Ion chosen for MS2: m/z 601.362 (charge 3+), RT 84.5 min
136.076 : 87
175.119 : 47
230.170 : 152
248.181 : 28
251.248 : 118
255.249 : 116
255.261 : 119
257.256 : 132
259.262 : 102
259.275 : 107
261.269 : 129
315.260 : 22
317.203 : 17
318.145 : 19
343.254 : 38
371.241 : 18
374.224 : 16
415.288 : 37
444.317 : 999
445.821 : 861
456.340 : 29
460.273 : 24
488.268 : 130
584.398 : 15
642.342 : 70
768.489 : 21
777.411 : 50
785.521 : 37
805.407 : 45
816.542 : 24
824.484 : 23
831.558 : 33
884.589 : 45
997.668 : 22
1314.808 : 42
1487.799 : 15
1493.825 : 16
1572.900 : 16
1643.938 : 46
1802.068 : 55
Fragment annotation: [(175.119, "y(1) +R"), (371.241, "y(3) +PV"), (785.521, "y(5) +GK[+229.1629]"), (884.589, "y(6) +V"), (997.668, "y(7) +I"), (1314.808, "y(10) +PGY"), (317.203, "b(1) +[+229.1629]-S"), (374.224, "b(2) +G"), (488.268, "b(3) +N"), (642.342, "b(5) +PG"), (805.407, "b(6) +Y"), (768.489, "y(5)-NH3"), (460.273, "a(3)"), (777.411, "a(6)"), (1802.068, "precursor"), (136.076, "Imm-Y"), (230.170, "tag ion")]
Sequences that fit:
#1 [+229.1629]-SGNPGYIVGK[+229.1629]PVR	high
Modifications: a TMT 6/10/11-plex tag on the N-terminus and a TMT 6/10/11-plex tag on K10
Bonds covered: 9 of 12
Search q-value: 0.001
Stretches of unproven order: P4-G5, G9-K10, P11-V12

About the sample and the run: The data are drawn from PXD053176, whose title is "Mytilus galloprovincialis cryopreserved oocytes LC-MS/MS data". The specimen is from Mytilus galloprovincialis. Experimental condition: material: oocytes; multiplexed conditions: seawater control, DMSO 1.5 M, ethylene glycol 1.5 M, each cryoprotectant with flash freezing or monitored slow freezing; fraction: 7. The protease used was trypsin. The instrument in this experiment was LTQ Orbitrap Elite.